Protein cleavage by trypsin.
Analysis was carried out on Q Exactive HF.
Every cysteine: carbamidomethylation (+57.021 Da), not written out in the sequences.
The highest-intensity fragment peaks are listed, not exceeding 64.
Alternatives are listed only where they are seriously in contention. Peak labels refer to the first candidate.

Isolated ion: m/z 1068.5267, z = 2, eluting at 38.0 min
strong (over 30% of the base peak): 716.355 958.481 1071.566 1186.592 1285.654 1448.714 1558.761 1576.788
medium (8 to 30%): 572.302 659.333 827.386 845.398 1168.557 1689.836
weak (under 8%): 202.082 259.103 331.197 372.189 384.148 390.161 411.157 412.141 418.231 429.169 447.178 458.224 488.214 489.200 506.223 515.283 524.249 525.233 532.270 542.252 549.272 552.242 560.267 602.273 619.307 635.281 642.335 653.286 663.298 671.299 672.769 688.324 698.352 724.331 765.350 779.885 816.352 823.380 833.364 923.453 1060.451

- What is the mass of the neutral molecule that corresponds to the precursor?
  (m/z − 1.00728) × 2 = 2135.039 Da.

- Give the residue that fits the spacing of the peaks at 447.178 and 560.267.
  The step is 113.089; leucine or isoleucine (L/I) has residue mass 113.084 and matches it.

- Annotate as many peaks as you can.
  331.197 -> y3 | 418.231 -> y4 | 515.283 -> y5 | 572.302 -> y6 | 659.333 -> y7 | 716.355 -> y8 | 845.398 -> y9 | 958.481 -> y10 | 1071.566 -> y11 | 1186.592 -> y12 | 1285.654 -> y13 | 1448.714 -> y14 | 1576.788 -> y15 | 390.161 -> b4 | 447.178 -> b5 | 560.267 -> b6 | 688.324 -> b7 | 698.352 -> y8-18 | 827.386 -> y9-18 | 1558.761 -> y15-18 | 779.885 -> y15-18(2+) | 429.169 -> b5-18 | 542.252 -> b6-18 | 671.299 -> b7-17 | 532.270 -> a6 | 202.082 -> int(SN) | 259.103 -> int(NSG) | 372.189 -> int(NSGI) | 506.223 -> int(QYVD)

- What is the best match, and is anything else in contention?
  TSNSGIQYVDILEGSGPSPSK
Certainty: 0.99

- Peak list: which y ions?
  y3, y4, y5, y6, y7, y8, y9, y10, y11, y12, y13, y14 and y15.

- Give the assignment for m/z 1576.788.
  m/z 1576.788 is assigned as y15, that is, the last 15 residues (QYVDILEGSGPSPSK), charge 1+.

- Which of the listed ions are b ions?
  b4, b5, b6 and b7.